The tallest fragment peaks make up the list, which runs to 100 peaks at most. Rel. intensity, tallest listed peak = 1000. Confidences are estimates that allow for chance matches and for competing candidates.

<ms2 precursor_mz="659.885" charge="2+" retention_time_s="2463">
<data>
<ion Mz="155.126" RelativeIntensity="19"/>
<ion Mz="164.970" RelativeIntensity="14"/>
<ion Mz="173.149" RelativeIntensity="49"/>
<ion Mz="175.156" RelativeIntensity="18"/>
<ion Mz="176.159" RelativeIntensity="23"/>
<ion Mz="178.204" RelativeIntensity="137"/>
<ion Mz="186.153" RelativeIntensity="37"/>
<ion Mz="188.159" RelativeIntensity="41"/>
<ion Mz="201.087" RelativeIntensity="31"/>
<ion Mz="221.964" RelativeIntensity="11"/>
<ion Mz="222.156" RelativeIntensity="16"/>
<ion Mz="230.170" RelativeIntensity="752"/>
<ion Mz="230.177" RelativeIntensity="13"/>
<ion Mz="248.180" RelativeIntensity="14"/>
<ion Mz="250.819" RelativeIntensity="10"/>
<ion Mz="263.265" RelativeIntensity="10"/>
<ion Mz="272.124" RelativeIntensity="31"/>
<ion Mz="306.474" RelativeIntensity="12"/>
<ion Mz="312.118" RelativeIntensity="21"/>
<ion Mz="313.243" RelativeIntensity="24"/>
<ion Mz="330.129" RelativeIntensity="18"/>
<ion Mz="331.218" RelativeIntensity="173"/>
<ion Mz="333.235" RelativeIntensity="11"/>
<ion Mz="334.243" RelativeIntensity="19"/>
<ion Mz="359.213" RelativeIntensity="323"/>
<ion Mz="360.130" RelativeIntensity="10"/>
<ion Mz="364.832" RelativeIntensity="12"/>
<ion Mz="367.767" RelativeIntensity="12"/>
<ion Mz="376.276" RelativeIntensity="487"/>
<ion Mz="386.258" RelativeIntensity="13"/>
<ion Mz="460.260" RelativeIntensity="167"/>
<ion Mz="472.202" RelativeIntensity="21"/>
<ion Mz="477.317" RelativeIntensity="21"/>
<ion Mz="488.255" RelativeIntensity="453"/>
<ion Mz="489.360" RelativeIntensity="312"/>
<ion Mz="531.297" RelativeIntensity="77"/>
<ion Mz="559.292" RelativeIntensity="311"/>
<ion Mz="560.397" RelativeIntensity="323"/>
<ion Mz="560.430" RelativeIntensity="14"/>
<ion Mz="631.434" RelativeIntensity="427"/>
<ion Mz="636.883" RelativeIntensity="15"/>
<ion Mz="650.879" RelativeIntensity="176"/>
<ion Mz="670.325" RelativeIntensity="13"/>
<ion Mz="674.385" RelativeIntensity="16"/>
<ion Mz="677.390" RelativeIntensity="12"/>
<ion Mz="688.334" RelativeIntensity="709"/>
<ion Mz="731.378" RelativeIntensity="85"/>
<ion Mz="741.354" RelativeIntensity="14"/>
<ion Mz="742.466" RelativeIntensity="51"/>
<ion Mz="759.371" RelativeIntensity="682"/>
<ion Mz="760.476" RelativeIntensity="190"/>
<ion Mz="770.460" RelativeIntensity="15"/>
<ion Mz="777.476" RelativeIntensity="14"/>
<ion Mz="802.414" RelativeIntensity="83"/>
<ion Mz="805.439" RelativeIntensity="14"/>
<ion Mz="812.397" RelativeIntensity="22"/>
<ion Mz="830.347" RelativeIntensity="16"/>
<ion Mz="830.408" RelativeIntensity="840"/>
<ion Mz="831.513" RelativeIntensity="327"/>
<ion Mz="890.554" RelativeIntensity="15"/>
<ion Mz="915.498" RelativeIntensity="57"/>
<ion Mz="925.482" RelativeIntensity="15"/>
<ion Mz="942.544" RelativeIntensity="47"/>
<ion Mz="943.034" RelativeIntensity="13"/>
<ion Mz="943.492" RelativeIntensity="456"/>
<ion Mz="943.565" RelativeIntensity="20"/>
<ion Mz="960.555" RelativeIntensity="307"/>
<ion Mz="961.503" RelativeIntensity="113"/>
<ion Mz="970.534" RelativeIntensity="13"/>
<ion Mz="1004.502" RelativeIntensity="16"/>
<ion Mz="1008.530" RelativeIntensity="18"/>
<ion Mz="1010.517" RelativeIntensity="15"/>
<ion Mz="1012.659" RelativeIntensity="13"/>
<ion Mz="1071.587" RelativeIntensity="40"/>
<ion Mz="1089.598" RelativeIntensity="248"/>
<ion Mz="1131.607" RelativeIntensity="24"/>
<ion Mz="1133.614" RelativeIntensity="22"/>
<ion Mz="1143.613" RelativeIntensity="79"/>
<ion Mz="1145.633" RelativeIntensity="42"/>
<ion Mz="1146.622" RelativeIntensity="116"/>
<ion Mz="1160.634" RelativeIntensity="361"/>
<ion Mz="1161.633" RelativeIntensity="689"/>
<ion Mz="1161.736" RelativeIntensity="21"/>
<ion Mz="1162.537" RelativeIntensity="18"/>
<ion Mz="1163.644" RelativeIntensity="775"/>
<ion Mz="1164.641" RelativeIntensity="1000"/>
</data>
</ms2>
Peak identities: 376.28 [y1 +K(tmt)] | 489.36 [y2 +L] | 560.40 [y3 +A] | 631.43 [y4 +A] | 760.48 [y5 +E] | 831.51 [y6 +A] | 960.56 [y7 +E] | 359.21 [b1 +(tmt)-E] | 488.26 [b2 +E] | 559.29 [b3 +A] | 688.33 [b4 +E] | 759.37 [b5 +A] | 830.41 [b6 +A] | 943.49 [b7 +L] | 742.47 [y5-18] | 942.54 [y7-18] | 670.33 [b4-18] | 741.35 [b5-18] | 812.40 [b6-18] | 925.48 [b7-18] | 331.22 [a1] | 460.26 [a2] | 531.30 [a3] | 731.38 [a5] | 802.41 [a6] | 915.50 [a7] | 650.88 [p-18^2] | 201.09 [internal EA] | 272.12 [internal AEA] | 312.12 [internal EAE-18] | 330.13 [internal EAE] | 230.17 [tag ion]
Candidates:
- (tmt)-EEAEAALK(tmt) | secure
Chemical formula: C52[13C]8H101N11[15N]2O19; Theoretical neutral mass: 1317.7546 Da; Matched intensity: 65%; Cleavages seen: 7 of 7; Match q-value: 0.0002; Taxon: Mus musculus; Neutral mass: 1317.755 Da; Order taken from the database: none

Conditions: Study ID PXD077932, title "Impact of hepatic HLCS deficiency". The sample was obtained from Mus musculus. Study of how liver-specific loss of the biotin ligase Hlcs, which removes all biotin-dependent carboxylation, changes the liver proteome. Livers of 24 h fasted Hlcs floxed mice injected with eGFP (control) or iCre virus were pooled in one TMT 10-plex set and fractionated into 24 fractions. Sample details: run type: fraction series; material: liver; genotype: Hlcs floxed; time: 24 h fasted; tmt mix: eGFP-injected control and iCre-injected Hlcs liver knockout; fraction: 24. Digestion enzyme: trypsin. Tandem mass spectra were obtained on Orbitrap Fusion Lumos by means of HCD fragmentation.